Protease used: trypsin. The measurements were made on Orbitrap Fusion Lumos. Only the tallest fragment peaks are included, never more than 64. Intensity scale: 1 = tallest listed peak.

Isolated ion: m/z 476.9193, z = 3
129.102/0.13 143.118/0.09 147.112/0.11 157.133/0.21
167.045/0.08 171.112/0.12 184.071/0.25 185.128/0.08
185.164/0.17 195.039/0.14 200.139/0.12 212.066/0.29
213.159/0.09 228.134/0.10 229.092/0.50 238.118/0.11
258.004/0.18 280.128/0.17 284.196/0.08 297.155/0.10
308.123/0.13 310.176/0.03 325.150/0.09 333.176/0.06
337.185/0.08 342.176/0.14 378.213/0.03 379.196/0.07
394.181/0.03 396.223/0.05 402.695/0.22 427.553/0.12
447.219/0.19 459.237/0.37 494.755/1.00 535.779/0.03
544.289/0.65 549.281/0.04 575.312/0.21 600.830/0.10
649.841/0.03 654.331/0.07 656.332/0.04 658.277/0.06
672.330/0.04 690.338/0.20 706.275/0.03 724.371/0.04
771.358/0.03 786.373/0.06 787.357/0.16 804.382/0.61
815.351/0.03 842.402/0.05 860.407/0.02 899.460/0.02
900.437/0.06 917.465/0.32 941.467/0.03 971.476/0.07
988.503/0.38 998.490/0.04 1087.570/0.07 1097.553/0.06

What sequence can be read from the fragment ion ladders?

The 3+ precursor at m/z 476.9193 corresponds to a neutral mass of 1427.736 Da.

Beginning at water plus a proton (19.018), read the y ions from the C-terminus:
y1 147.112: +128.094 = K
y? 333.176: +186.064 = a mass that would fit W, or A + D, or E + G
y? 447.219: +114.043 = N
y? 575.312: +128.093 = K
y? 690.338: +115.026 = D
y? 804.382: +114.044 = N
y? 917.465: +113.083 = L/I
y? 988.503: +71.038 = A
y? 1087.570: +99.067 = V
From the last y ion to the intact peptide (MH+): 341.17 = a gap that this step does not resolve

With a proton (1.007) as the starting point, the b ladder from the N-terminus reads:
b2 229.092: +228.085 = a mass that would fit M + P, or N + N
b3 342.176: +113.084 = L/I

The steps fix (228.085 Da)LVALNDKN(186.064 Da)K, where a mass stands for residues that they leave open. Any L could be I.

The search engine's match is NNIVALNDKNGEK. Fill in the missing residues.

- NN: calculated 228.086, observed 228.085
- GE: calculated 186.064, observed 186.064
Peptide mass: 1427.737 Da (calculated).

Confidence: confident, 99%
Peak assignments:
mz,ion
129.102,y(1)-H2O
143.118,int VA-CO
147.112,y(1)
157.133,int AL-CO
171.112,int VA
185.128,int AL
185.164,int IV-CO
200.139,int NI-CO
212.066,b(2)-NH3
213.159,int IV
228.134,int NI
229.092,b(2)
284.196,int IVA
325.150,b(3)-NH3
333.176,y(3)
342.176,b(3)
394.181,y(7)-NH3++
402.695,y(7)++
447.219,y(4)
459.237,y(8)++
494.755,y(9)++
535.779,y(10)-NH3++
544.289,y(10)++
575.312,y(5)
600.830,y(11)++
672.330,y(6)-H2O
690.338,y(6)
786.373,y(7)-H2O
787.357,y(7)-NH3
804.382,y(7)
899.460,y(8)-H2O
900.437,y(8)-NH3
917.465,y(8)
971.476,y(9)-NH3
988.503,y(9)
1087.570,y(10)